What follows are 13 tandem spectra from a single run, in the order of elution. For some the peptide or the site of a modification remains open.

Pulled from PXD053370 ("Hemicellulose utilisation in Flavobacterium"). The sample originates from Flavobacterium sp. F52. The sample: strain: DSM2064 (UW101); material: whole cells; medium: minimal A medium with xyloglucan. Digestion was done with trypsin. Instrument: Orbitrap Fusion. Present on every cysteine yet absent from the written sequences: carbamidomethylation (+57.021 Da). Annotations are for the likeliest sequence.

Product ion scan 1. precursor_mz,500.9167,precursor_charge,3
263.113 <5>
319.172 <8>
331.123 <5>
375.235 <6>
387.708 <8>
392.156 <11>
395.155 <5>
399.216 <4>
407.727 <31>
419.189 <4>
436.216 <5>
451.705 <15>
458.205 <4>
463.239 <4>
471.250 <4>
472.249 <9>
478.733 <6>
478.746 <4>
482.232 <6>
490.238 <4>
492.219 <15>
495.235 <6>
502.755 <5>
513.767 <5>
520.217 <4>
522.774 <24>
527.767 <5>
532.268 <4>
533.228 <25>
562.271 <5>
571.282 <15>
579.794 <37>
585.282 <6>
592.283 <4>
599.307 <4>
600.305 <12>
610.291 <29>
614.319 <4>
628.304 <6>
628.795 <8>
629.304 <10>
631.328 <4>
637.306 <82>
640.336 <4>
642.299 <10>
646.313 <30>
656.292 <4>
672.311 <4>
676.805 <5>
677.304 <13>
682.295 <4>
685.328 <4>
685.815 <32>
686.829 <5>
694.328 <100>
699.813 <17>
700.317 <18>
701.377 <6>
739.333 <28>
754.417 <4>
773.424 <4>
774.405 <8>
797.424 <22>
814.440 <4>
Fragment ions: 375.235 [y(3) +TVR], 814.440 [y(7)], 407.727 [y(7) 2+], 472.249 [y(8) 2+ +E], 522.774 [y(9) 2+ +T], 579.794 [y(10) 2+ +N], 637.306 [y(11) 2+ +D], 694.328 [y(12) 2+ +N], 797.424 [y(7)-NH3], 399.216 [y(7)-NH3 2+], 463.239 [y(8)-H2O 2+], 513.767 [y(9)-H2O 2+], 571.282 [y(10)-NH3 2+], 628.304 [y(11)-H2O 2+], 628.795 [y(11)-NH3 2+], 685.328 [y(12)-H2O 2+], 685.815 [y(12)-NH3 2+], 495.235 [precursor-NH3 3+], 331.123 [DNT internal], 640.336 [PGRETV internal]
What it could be:
1. LNDNTEPGRETVR (very strong, 99%)

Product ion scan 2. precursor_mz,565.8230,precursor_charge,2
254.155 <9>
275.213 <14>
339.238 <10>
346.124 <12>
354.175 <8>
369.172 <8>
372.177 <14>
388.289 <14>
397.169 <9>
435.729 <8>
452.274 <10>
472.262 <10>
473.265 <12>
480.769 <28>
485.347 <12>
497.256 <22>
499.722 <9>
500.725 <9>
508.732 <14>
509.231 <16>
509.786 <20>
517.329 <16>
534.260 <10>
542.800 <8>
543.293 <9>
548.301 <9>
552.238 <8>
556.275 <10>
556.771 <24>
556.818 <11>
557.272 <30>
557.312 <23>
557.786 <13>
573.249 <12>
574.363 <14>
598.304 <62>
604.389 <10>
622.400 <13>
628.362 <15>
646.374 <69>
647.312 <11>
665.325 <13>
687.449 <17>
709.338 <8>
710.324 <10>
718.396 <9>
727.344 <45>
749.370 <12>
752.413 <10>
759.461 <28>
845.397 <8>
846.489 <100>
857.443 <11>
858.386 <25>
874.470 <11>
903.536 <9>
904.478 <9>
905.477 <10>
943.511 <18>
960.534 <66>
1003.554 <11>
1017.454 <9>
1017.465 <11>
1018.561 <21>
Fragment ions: 388.289 [y(3) +LKK], 517.329 [y(4) +E], 646.374 [y(5) +E], 759.461 [y(6) +I], 846.489 [y(7) +S], 960.534 [y(8) +N], 480.769 [y(8) 2+], 628.362 [y(5)-H2O], 943.511 [y(8)-NH3], 472.262 [y(8)-NH3 2+], 354.175 [b(4)-H2O], 556.818 [precursor-H2O 2+], 557.312 [precursor-NH3 2+], 372.177 [IEE internal]
What it could be:
1. GLNSIEELKK (very strong, 99%)

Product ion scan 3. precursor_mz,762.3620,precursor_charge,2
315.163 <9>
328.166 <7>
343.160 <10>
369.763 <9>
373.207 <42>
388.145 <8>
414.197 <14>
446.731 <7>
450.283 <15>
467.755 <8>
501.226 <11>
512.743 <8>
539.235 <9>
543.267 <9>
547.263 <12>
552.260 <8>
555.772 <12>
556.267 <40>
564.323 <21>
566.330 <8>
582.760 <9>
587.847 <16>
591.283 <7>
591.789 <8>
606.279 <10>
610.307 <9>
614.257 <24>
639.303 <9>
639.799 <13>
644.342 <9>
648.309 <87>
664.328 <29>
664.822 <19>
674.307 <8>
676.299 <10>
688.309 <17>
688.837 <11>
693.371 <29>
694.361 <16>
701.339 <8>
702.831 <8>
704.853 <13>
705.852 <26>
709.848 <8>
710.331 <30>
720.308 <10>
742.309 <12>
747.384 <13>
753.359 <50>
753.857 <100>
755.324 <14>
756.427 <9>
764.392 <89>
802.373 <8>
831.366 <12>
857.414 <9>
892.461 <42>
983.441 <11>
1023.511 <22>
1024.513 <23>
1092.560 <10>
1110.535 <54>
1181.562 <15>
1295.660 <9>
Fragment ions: 450.283 [y(3) +FRK], 564.323 [y(4) +N], 693.371 [y(5) +E], 764.392 [y(6) +A], 892.461 [y(7) +Q], 446.731 [y(7) 2+], 1023.511 [y(8) +M], 1110.535 [y(9) +S], 555.772 [y(9) 2+], 1181.562 [y(10) +A], 591.283 [y(10) 2+], 648.309 [y(11) 2+ +N], 704.853 [y(12) 2+ +L], 343.160 [b(3) +DLN], 414.197 [b(4) +A], 501.226 [b(5) +S], 831.366 [b(8) +MQA], 747.384 [y(6)-NH3], 547.263 [y(9)-NH3 2+], 639.303 [y(11)-H2O 2+], 639.799 [y(11)-NH3 2+], 614.257 [b(6)-H2O], 742.309 [b(7)-H2O], 315.163 [a(3)], 753.359 [precursor-H2O 2+], 753.857 [precursor-NH3 2+], 591.789 [y(10) 2+ iso1], 1024.513 [y(8) iso1]
What it could be:
1. DLNASMQAENFRK (very strong, 99%)

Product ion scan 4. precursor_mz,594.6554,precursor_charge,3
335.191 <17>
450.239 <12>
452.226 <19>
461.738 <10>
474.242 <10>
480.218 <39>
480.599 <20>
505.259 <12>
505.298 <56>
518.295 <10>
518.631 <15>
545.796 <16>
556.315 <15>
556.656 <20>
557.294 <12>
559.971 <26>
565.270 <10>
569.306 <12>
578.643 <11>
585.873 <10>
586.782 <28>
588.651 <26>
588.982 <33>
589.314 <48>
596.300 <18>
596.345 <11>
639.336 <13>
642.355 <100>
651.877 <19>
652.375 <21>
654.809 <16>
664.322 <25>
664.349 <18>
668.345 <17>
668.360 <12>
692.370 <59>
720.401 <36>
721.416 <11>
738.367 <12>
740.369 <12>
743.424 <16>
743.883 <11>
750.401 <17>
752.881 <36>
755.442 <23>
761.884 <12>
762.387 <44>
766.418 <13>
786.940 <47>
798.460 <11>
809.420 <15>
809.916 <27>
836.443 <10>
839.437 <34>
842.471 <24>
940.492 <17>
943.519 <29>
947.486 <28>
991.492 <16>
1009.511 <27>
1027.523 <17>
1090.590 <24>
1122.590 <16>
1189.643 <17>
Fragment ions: 505.298 [y(5)], 642.355 [y(6) +H], 755.442 [y(7) +L], 842.471 [y(8) +S], 943.519 [y(9) +T], 1090.590 [y(10) +F], 545.796 [y(10) 2+], 1189.643 [y(11) +V], 651.877 [y(12) 2+ +I], 720.401 [y(13) 2+ +H], 518.295 [y(14) 3+ +L], 556.315 [y(15) 3+ +N], 480.218 [b(4)], 692.370 [b(6) +IV], 839.437 [b(7) +F], 940.492 [b(8) +T], 1027.523 [b(9) +S], 639.336 [b(11) 2+ +LH], 761.884 [b(14) 2+ +GTS], 461.738 [b(8)-H2O 2+], 1009.511 [b(9)-H2O], 505.259 [b(9)-H2O 2+], 1122.590 [b(10)-H2O], 752.881 [b(14)-H2O 2+], 809.420 [b(15)-H2O 2+], 809.916 [b(15)-NH3 2+], 452.226 [a(4)], 588.651 [precursor-H2O 3+], 588.982 [precursor-NH3 3+], 518.631 [y(14) 3+ iso1], 589.314 [precursor-NH3 3+ iso1], 652.375 [y(12) 2+ iso1]
What it could be:
1. DNLHIVFTSLHGTSIK (very strong, 99%)

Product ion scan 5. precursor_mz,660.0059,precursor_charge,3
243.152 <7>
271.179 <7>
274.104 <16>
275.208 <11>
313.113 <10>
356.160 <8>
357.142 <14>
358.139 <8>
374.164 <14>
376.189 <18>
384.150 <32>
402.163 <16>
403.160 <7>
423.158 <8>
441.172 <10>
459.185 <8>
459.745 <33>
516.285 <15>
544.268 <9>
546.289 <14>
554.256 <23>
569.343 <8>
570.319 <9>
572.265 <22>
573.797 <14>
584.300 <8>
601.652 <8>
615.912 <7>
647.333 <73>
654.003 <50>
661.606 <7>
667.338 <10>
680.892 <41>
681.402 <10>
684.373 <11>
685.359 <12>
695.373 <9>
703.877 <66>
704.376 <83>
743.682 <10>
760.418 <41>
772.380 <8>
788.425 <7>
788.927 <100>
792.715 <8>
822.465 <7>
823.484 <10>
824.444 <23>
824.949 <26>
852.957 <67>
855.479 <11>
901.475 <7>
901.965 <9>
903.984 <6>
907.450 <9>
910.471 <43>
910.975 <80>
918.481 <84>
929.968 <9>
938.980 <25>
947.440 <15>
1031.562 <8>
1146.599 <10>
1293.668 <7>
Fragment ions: 275.208 [y(2) +KK], 569.343 [y(4) +FF], 684.373 [y(5) +D], 918.481 [y(7) +PH], 459.745 [y(7) 2+], 1031.562 [y(8) +I], 516.285 [y(8) 2+], 1146.599 [y(9) +D], 573.797 [y(9) 2+], 1293.668 [y(10) +F], 647.333 [y(10) 2+], 703.877 [y(11) 2+ +L], 760.418 [y(12) 2+ +I], 788.927 [y(13) 2+ +G], 824.444 [y(14) 2+ +A], 852.957 [y(15) 2+ +G], 910.471 [y(16) 2+ +D], 938.980 [y(17) 2+ +G], 274.104 [b(3) +TGD], 402.163 [b(5) +GA], 459.185 [b(6) +G], 572.265 [b(7) +I], 685.359 [b(8) +L], 947.440 [b(10) +FD], 695.373 [y(11)-NH3 2+], 901.475 [y(16)-H2O 2+], 901.965 [y(16)-NH3 2+], 929.968 [y(17)-H2O 2+], 313.113 [b(4)-H2O], 384.150 [b(5)-H2O], 441.172 [b(6)-H2O], 554.256 [b(7)-H2O], 667.338 [b(8)-H2O], 907.450 [b(17)-H2O 2+], 374.164 [a(5)], 544.268 [a(7)], 654.003 [precursor-H2O 3+], 376.189 [LFD internal], 772.380 [PHDFFK internal], 704.376 [y(11) 2+ iso1], 824.949 [y(14) 2+ iso1], 910.975 [y(16) 2+ iso1]
What it could be:
1. TGDGAGILFDIPHDFFKK (very strong, 99%)

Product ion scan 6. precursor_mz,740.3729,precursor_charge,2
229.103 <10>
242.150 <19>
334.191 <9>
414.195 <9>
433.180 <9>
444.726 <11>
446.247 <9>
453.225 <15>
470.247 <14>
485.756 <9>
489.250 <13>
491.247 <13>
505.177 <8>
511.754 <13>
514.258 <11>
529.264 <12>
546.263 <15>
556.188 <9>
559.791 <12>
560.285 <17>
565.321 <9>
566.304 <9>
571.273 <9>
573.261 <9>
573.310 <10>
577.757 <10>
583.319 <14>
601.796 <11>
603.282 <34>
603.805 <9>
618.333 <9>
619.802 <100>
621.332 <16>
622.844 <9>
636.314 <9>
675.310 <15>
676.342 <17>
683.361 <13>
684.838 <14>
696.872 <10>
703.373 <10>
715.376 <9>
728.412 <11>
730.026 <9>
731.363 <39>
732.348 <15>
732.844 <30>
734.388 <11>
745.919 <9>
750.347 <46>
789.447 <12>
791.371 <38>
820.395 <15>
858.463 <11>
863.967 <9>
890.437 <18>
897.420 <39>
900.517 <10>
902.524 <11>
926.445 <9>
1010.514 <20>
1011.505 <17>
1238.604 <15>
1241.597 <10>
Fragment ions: 489.250 [y(4)], 546.263 [y(5) +G], 603.282 [y(6) +G], 750.347 [y(7) +F], 897.420 [y(8) +F], 1010.514 [y(9) +L], 571.273 [y(10) 2+ +M], 1238.604 [y(11) +P], 619.802 [y(11) 2+], 676.342 [y(12) 2+ +L], 242.150 [b(2) +QL], 470.247 [b(4) +PM], 583.319 [b(5) +L], 732.348 [y(7)-H2O], 453.225 [b(4)-NH3], 565.321 [b(5)-H2O], 566.304 [b(5)-NH3], 731.363 [precursor-H2O 2+]
What it could be:
1. QLPMLFFGGENAR (very strong, 99%)

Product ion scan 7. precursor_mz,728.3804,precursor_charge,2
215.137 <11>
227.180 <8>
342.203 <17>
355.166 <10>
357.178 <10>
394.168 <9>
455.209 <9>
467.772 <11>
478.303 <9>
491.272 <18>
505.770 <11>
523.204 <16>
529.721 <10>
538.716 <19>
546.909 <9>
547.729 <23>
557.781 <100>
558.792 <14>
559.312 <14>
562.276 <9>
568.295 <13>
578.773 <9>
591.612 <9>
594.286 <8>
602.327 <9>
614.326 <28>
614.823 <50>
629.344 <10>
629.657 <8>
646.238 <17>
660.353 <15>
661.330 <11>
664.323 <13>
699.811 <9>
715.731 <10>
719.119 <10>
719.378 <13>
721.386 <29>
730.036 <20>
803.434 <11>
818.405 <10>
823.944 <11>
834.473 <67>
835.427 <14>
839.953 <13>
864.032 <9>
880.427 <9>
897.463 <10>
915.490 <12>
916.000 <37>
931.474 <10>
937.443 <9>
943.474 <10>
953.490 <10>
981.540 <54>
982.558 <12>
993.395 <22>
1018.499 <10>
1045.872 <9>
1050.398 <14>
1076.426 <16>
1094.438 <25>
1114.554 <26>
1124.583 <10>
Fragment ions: 660.353 [y(6)], 1114.554 [y(10)], 557.781 [y(10) 2+], 614.326 [y(11) 2+ +L], 342.203 [b(3) +IDL], 568.295 [b(5) +PE], 719.378 [precursor-H2O 2+]
What it could be:
1. IDLPEDLIDAVDK (strong, 90%)

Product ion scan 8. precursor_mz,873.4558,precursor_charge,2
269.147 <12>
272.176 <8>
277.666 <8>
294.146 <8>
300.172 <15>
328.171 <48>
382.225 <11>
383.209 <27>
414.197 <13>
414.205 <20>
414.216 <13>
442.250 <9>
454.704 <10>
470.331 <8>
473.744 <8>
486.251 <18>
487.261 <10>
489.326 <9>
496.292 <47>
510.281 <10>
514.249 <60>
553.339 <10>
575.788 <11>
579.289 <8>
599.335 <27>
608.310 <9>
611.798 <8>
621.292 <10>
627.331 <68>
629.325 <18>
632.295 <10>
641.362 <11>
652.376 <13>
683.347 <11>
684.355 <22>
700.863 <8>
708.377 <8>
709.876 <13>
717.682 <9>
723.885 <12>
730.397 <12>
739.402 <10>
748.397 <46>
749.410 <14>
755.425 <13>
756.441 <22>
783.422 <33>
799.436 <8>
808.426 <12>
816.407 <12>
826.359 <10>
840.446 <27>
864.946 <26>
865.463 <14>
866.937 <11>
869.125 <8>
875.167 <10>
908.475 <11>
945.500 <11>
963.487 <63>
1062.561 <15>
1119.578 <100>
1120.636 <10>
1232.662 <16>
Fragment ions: 748.397 [y(6)], 963.487 [y(9) +GGT], 1062.561 [y(10) +V], 1119.578 [y(11) +G], 1232.662 [y(12) +L], 709.876 [y(13) 2+ +W], 328.171 [b(3) +MPV], 514.249 [b(4) +W], 627.331 [b(5) +L], 684.355 [b(6) +G], 783.422 [b(7) +V], 840.446 [b(8) +G], 730.397 [y(6)-H2O], 700.863 [y(13)-H2O 2+], 300.172 [a(3)], 486.251 [a(4)], 599.335 [a(5)], 755.425 [a(7)], 864.946 [precursor-NH3 2+], 383.209 [PVW internal], 496.292 [PVWL internal]
What it could be:
1. MPVWLGVGGTPESFIR (strong, 90%)

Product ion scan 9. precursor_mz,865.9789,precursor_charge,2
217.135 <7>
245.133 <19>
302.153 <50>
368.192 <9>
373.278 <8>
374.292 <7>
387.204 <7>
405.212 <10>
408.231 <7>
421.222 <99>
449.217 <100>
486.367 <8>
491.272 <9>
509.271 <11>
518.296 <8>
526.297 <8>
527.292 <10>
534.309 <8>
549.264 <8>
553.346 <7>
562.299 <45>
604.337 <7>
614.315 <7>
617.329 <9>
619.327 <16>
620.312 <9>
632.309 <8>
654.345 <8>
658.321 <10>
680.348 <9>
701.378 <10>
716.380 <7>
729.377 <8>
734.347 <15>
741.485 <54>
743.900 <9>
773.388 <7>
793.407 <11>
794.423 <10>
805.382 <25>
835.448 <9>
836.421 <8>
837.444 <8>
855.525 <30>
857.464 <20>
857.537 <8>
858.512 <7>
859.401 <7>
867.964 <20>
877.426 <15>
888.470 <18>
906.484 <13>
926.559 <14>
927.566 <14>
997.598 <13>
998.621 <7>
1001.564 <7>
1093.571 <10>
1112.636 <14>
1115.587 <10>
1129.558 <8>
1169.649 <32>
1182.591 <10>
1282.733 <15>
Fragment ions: 793.407 [y(7)], 906.484 [y(8) +L], 526.297 [b(6)], 888.470 [y(8)-H2O], 509.271 [b(6)-NH3], 857.464 [precursor-NH3 2+]
What it could be:
1. GLAGNLLWLVESAYPK (weak, 60%)
2. another sequence or form (weak, 40%)

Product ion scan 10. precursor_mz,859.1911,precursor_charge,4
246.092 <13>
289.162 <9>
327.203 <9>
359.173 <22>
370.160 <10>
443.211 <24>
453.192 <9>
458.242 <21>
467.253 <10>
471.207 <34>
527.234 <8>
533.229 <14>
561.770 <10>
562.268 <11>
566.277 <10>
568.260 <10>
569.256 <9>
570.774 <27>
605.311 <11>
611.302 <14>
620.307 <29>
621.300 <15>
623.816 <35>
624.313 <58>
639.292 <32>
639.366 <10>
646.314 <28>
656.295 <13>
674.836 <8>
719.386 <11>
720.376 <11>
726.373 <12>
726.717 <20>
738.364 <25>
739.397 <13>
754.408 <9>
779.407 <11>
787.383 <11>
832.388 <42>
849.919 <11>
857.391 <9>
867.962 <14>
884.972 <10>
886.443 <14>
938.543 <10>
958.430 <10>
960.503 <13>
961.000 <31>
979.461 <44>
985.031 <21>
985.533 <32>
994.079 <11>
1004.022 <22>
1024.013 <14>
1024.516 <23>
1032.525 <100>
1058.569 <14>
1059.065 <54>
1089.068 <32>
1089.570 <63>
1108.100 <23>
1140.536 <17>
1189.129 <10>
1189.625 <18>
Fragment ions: 639.366 [y(10) 2+], 867.962 [y(15) 2+], 960.503 [y(17) 2+ +GQ], 1004.022 [y(18) 2+ +S], 1032.525 [y(19) 2+ +G], 1089.068 [y(20) 2+ +I], 726.373 [y(20) 3+], 1189.129 [y(22) 2+ +TV], 857.391 [b(7)], 958.430 [b(8) +T], 1024.013 [y(19)-NH3 2+], 467.253 [b(4)-H2O], 1140.536 [b(10)-H2O], 1024.516 [y(19)-NH3 2+ iso1], 1089.570 [y(20) 2+ iso1], 1189.625 [y(22) 2+ iso1]
What it could be:
1. EEILEQDTVTVIGSGQSAAEVFFDLLQNRPK (strong, 90%)

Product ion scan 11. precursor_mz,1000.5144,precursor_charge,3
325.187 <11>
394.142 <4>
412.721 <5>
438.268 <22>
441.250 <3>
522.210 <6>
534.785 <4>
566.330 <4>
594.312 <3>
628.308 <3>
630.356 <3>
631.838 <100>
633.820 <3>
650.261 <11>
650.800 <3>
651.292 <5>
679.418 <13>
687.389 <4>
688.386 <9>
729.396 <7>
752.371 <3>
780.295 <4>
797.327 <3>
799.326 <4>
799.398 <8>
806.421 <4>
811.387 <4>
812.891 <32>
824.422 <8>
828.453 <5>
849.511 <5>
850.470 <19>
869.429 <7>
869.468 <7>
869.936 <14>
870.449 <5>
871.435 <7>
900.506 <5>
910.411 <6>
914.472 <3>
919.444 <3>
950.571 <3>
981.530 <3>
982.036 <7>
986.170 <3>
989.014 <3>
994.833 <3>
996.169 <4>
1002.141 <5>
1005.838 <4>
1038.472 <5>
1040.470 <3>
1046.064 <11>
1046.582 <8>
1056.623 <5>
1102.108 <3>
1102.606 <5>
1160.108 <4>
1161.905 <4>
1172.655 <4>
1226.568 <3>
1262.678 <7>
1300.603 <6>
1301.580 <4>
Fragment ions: 824.422 [y(8)], 412.721 [y(8) 2+], 1262.678 [y(12)], 631.838 [y(12) 2+], 688.386 [y(13) 2+ +I], 850.470 [y(16) 2+ +PNL], 981.530 [y(18) 2+ +YV], 1102.108 [y(20) 2+ +LQ], 869.468 [y(23) 3+ +QQF], 394.142 [b(3) +MDF], 650.261 [b(5) +QQ], 797.327 [b(6) +F], 910.411 [b(7) +L], 1038.472 [b(8) +Q], 1300.603 [b(10) +YV], 806.421 [y(8)-H2O], 780.295 [b(6)-NH3], 994.833 [precursor-NH3 3+], 325.187 [PNL internal], 438.268 [PNLI internal], 982.036 [y(18) 2+ iso1], 1102.606 [y(20) 2+ iso1]
What it could be:
1. MDFQQFLQYVPNLIPVELPAETAHAK (strong, 90%)

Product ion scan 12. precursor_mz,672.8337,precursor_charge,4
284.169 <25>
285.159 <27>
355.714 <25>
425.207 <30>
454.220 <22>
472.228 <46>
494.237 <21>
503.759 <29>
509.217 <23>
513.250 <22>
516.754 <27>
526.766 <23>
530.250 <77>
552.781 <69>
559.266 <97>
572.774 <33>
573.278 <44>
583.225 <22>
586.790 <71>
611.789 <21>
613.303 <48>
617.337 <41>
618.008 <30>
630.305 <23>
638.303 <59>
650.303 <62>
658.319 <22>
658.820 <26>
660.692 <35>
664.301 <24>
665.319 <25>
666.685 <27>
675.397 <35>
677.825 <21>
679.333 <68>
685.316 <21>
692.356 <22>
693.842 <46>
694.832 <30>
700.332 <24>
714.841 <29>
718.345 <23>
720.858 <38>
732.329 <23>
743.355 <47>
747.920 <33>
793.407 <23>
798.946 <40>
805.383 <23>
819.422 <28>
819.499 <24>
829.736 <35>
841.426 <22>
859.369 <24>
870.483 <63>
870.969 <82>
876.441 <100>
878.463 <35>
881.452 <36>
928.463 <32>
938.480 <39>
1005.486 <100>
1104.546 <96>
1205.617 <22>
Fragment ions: 284.169 [y(2) +HK], 472.228 [y(4) +GM], 559.266 [y(5) +S], 819.422 [y(7) +FI], 876.441 [y(8) +G], 1005.486 [y(9) +E], 1104.546 [y(10) +V], 552.781 [y(10) 2+], 928.463 [b(8)], 530.250 [b(9) 2+ +M], 586.790 [b(10) 2+ +L], 679.333 [b(12) 2+ +AN], 743.355 [b(13) 2+ +Q], 494.237 [y(9)-H2O 2+], 714.841 [y(13)-NH3 2+], 613.303 [b(11)-H2O 2+]
What it could be:
1. VSSFQHLEMLANQVVEGFISGMHK (very strong, 99%)

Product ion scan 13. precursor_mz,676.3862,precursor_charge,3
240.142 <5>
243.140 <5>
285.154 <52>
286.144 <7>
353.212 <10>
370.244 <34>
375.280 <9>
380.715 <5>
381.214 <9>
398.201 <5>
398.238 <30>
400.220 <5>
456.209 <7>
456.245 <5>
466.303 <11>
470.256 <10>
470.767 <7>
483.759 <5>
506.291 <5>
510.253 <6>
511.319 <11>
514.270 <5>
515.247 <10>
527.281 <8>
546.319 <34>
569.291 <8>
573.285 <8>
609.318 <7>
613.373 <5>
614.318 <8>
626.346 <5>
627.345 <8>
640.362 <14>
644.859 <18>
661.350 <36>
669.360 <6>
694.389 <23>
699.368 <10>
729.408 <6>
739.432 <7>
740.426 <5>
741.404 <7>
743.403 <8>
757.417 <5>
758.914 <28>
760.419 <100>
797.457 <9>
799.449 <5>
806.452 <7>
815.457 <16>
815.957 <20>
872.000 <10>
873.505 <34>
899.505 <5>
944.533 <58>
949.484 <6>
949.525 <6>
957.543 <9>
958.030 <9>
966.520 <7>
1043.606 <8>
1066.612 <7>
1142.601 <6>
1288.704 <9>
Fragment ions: 546.319 [y(5)], 661.350 [y(6) +D], 760.419 [y(7) +V], 380.715 [y(7) 2+], 873.505 [y(8) +I], 944.533 [y(9) +A], 1043.606 [y(10) +V], 1288.704 [y(13) +SGT], 644.859 [y(13) 2+], 694.389 [y(14) 2+ +V], 758.914 [y(15) 2+ +E], 815.457 [y(16) 2+ +I], 872.000 [y(17) 2+ +I], 957.543 [y(19) 2+ +GN], 285.154 [b(3) +IGN], 398.238 [b(4) +I], 511.319 [b(5) +I], 640.362 [b(6) +E], 739.432 [b(7) +V], 743.403 [y(7)-NH3], 806.452 [y(16)-H2O 2+], 381.214 [b(4)-NH3], 966.520 [b(10)-H2O], 370.244 [a(4)], 400.220 [GDKV internal], 470.256 [NIIE internal], 815.957 [y(16) 2+ iso1]
What it could be:
1. IGNIIEVSGTVAIVDGDKVK (very strong, 99%)